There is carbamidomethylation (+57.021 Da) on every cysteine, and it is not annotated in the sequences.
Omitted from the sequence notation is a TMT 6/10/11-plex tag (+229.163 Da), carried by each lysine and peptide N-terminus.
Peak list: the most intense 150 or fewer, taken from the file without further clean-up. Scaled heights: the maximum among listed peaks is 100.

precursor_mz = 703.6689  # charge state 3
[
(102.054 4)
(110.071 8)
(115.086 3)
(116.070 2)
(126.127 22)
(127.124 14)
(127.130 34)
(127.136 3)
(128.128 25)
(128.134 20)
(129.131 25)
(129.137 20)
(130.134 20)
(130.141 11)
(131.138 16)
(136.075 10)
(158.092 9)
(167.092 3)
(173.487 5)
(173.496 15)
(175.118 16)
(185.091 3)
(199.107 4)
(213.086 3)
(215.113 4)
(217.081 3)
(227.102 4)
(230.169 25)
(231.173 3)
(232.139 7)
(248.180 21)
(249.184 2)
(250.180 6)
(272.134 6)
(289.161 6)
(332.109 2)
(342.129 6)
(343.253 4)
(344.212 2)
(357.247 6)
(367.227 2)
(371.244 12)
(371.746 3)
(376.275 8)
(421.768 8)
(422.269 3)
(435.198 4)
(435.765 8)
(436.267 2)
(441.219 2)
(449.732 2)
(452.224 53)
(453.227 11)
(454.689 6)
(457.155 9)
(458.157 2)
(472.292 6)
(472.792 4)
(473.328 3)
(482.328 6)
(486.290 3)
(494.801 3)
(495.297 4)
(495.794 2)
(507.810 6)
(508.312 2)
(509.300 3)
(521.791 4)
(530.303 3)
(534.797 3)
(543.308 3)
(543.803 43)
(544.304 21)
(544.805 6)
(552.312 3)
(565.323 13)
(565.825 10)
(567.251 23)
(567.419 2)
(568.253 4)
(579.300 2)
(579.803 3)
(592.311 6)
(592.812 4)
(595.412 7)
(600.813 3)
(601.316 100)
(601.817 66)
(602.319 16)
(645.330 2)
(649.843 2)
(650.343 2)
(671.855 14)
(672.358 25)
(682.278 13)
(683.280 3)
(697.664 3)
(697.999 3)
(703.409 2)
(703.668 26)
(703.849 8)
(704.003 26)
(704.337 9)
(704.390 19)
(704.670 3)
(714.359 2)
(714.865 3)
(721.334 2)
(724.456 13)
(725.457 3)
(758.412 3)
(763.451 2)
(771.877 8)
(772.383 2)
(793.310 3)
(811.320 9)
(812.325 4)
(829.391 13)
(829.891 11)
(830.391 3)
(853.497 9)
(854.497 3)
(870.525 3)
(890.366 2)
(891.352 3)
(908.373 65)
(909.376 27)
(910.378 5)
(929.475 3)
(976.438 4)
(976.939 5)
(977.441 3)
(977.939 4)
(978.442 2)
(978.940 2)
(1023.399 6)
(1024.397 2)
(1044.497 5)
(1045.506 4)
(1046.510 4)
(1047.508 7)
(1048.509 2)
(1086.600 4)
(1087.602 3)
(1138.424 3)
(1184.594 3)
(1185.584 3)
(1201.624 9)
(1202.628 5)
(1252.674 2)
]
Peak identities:
102.054 immonium E
126.127 reporter
127.124 reporter
127.130 reporter
127.136 reporter
128.128 reporter
128.134 reporter
129.131 reporter
129.137 reporter
130.134 reporter
130.141 reporter
131.138 reporter
136.075 immonium Y
158.092 y1-NH3
175.118 y1
185.091 int(DP-CO)
199.107 int(PE-CO)
213.086 int(DP)
215.113 y2-NH3
217.081 int(TD)
227.102 int(PE)
230.169 tag ion
231.173 tag ion+i
232.139 y2
250.180 b2^2
272.134 y3-NH3
289.161 y3
332.109 int(TDD)
342.129 int(DPE)
343.253 b1
371.244 b4^2
371.746 b4^2+i
435.198 y4-NH3
435.765 b5^2
436.267 b5^2+i
452.224 y4
453.227 y4+i
454.689 y8^2
457.155 int(DDPE)
458.157 int(DDPE)+i
482.328 b2-NH3
486.290 b6^2
534.797 b7-H2O^2
543.803 b7^2
544.304 b7^2+i
544.805 b7^2+2i
567.251 y5
568.253 y5+i
592.311 b8-H2O^2
592.812 b8-H2O^2+i
595.412 b3-NH3
601.316 b8^2
601.817 b8^2+i
602.319 b8^2+2i
649.843 b9^2
650.343 b9^2+i
682.278 y6
683.280 y6+i
697.664 precursor-H2O^3
697.999 precursor-H2O^3+i
703.668 precursor^3
704.003 precursor^3+i
704.337 precursor^3+2i
704.670 precursor^3+3i
714.359 b10^2
714.865 b10^2+i
724.456 b4-NH3
725.457 b4-NH3+i
771.877 b11^2
772.383 b11^2+i
793.310 y7-H2O
811.320 y7
812.325 y7+i
829.391 b12^2
829.891 b12^2+i
830.391 b12^2+2i
853.497 b5-NH3
854.497 b5-NH3+i
870.525 b5
890.366 y8-H2O
891.352 y8-NH3
908.373 y8
909.376 y8+i
910.378 y8+2i
1023.399 y9
1024.397 y9+i
1086.600 b7
1087.602 b7+i
1138.424 y10
1184.594 b8-NH3
1201.624 b8
1202.628 b8+i
Sequences that fit: {"IRLEETDDPEDDYGGR": "99%"}
Formula: C85[13C]4H138N23[15N]O35
Error: -0.6 ppm
Matched intensity: 78%
Backbone bonds with an ion: 14 of 15

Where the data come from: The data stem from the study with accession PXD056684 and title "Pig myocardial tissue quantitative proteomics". Sampled organism(s): Sus scrofa domesticus. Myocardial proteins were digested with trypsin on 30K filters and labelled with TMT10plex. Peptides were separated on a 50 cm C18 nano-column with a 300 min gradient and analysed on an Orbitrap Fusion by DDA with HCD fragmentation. The sample: strain: Large White; material: myocardial tissue. Enzymatic digestion was performed using trypsin. Setup: Orbitrap Fusion, HCD.